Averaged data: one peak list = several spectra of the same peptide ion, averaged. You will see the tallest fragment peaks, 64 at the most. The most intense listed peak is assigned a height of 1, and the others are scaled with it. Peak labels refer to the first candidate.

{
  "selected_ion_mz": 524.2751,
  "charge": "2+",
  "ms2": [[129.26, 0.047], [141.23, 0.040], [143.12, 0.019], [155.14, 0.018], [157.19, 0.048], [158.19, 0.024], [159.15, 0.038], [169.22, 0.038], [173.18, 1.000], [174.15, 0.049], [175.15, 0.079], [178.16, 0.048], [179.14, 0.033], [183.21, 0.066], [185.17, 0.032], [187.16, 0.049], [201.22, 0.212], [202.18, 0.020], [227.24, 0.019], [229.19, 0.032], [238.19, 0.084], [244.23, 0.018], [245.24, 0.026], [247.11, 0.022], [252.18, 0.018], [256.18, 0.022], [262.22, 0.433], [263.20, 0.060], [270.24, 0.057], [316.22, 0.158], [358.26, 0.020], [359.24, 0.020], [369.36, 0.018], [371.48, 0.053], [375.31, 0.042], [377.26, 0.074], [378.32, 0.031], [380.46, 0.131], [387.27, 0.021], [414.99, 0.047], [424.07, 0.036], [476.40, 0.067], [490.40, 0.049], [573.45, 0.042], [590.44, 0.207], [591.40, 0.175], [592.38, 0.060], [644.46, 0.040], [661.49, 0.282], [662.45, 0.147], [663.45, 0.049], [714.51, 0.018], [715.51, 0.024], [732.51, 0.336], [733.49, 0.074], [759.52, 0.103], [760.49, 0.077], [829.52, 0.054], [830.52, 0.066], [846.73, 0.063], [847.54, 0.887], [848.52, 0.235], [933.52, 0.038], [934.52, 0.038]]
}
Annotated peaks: 175.15 (y(1)), 262.22 (y(2)), 375.31 (y(3)), 476.40 (y(4)), 590.44 (y(5)), 661.49 (y(6)), 732.51 (y(7)), 847.54 (y(8)), 201.22 (b(2)), 316.22 (b(3)), 387.27 (b(4)), 157.19 (y(1)-H2O), 244.23 (y(2)-H2O), 245.24 (y(2)-NH3), 358.26 (y(3)-NH3), 573.45 (y(5)-NH3), 644.46 (y(6)-NH3), 714.51 (y(7)-H2O), 715.51 (y(7)-NH3), 829.52 (y(8)-H2O), 830.52 (y(8)-NH3), 183.21 (b(2)-H2O), 369.36 (b(4)-H2O), 173.18 (a(2)), 662.45 (y(6) isotope), 733.49 (y(7) isotope), 848.52 (y(8) isotope)
Call: SLDAANTLSR - 99%
Molecular formula: C42H74N14O17; Share of listed intensity explained: 72%; Bond coverage: 8 of 9; Residues the ladder does not order: S1-L2

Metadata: Material from Zea mays was analysed. Fragmentation type: HCD. Fragment tolerance: 0.5 m/z.